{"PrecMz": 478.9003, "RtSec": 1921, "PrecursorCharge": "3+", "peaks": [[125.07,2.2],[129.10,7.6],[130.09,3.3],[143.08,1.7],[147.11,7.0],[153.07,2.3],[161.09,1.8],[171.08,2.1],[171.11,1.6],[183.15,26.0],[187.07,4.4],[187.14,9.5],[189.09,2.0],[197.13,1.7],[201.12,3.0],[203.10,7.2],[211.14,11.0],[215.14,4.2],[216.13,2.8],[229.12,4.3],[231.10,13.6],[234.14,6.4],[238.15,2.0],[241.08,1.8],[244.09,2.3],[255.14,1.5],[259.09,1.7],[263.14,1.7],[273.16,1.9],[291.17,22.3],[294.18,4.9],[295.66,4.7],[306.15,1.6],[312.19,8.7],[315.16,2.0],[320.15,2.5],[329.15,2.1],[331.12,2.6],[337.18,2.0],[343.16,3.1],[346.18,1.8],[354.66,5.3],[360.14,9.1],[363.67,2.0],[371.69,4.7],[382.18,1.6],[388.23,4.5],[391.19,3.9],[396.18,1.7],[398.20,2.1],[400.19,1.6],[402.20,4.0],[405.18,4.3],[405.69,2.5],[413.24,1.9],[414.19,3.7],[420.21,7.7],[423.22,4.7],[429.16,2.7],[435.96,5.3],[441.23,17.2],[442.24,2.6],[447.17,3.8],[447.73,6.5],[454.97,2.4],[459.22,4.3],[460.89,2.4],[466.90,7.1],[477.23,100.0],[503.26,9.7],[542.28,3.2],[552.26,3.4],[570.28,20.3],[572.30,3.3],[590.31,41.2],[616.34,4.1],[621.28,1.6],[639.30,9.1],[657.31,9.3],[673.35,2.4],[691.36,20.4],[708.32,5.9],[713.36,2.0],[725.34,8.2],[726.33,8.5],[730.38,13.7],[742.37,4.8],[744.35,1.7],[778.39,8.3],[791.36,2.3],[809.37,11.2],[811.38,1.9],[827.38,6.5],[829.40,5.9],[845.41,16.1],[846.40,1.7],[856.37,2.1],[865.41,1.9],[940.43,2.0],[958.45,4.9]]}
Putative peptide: PITEESSTLGEGSK (99%)
Modifications: none
Elemental formula: C59H99N15O26
Error: -6.6 ppm
Bonds covered: 12 of 13
From protein: Neural cell adhesion molecule L1-like protein (CHL1, O00533)
Protein positions: 1004-1017
Protein's organism: Homo sapiens
Peak annotations: 129.10 [y(1)-H2O]; 130.09 [y(1)-NH3]; 147.11 [y(1)]; 161.09 [int ST-CO]; 171.08 [int ST-H2O]; 171.11 [int LG]; 183.15 [a(2)]; 187.07 [int GE]; 187.14 [int IT-CO]; 189.09 [int ST]; 197.13 [int IT-H2O]; 203.10 [int TE-CO]; 211.14 [b(2)]; 215.14 [int IT]; 216.13 [y(2)-H2O]; 231.10 [int TE]; 234.14 [y(2)]; 241.08 [int EE-H2O]; 244.09 [int GEG]; 259.09 [int EE]; 273.16 [y(3)-H2O]; 291.17 [y(3)]; 294.18 [b(3)-H2O]; 295.66 [y(6)^2+]; 312.19 [b(3)]; 331.12 [int GEGS]; 337.18 [y(7)-H2O^2+]; 346.18 [y(7)^2+]; 360.14 [int TEE]; 402.20 [y(4)-H2O]; 413.24 [a(4)]; 420.21 [y(4)]; 423.22 [b(4)-H2O]; 441.23 [b(4)]; 447.17 [int TEES]; 459.22 [y(5)-H2O]; 477.23 [y(5)]; 542.28 [a(5)]; 552.26 [b(5)-H2O]; 570.28 [b(5)]; 590.31 [y(6)]; 639.30 [b(6)-H2O]; 657.31 [b(6)]; 673.35 [y(7)-H2O]; 691.36 [y(7)]; 726.33 [b(7)-H2O]; 778.39 [y(8)]; 827.38 [b(8)-H2O]

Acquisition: Source species: Homo sapiens. The peptides come from proteins digested with trypsin. Fragmented using HCD.